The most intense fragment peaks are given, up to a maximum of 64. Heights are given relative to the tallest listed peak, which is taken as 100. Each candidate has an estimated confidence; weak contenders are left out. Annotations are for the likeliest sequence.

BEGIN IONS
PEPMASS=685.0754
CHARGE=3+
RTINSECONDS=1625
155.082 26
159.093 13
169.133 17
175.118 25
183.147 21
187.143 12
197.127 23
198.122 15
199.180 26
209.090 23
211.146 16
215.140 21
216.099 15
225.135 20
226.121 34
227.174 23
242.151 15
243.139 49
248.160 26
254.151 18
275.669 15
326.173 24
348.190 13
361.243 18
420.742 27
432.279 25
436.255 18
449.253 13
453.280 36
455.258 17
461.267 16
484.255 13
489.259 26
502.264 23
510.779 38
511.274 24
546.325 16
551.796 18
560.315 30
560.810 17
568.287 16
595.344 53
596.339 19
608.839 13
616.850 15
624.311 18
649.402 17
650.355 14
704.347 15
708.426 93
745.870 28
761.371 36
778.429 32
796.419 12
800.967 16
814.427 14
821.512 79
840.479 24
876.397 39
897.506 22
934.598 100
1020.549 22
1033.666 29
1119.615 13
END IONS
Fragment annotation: int. PV-CO 169.133, int. PL-CO 183.147, int. LT-CO 187.143, int. PV 197.127, int. LI-CO 199.180, int. PL 211.146, int. LT 215.140, b2-H2O 225.135, b2-NH3 226.121, int. LI 227.174, y2 248.160, b5^2 275.669, int. PVE 326.173, int. IYA 348.190, y3 361.243, y4 432.279, b4-NH3 436.255, b4 453.280, int. NQVL 455.258, b9-NH3^2 502.264, b9^2 510.779, b10-NH3^2 551.796, b10^2 560.315, y5 595.344, b11^2 616.850, b6 649.402, y6 708.426, y14^2 800.967, y7 821.512, y8 934.598, b9 1020.549, y9 1033.666, b10 1119.615
Leading candidate: NKPLPVENQVLIIYALTK
How sure: 0.99
PTMs: none | Chemical formula: C96H161N23O26 | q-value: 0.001

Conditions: The proteins underwent trypsin digestion.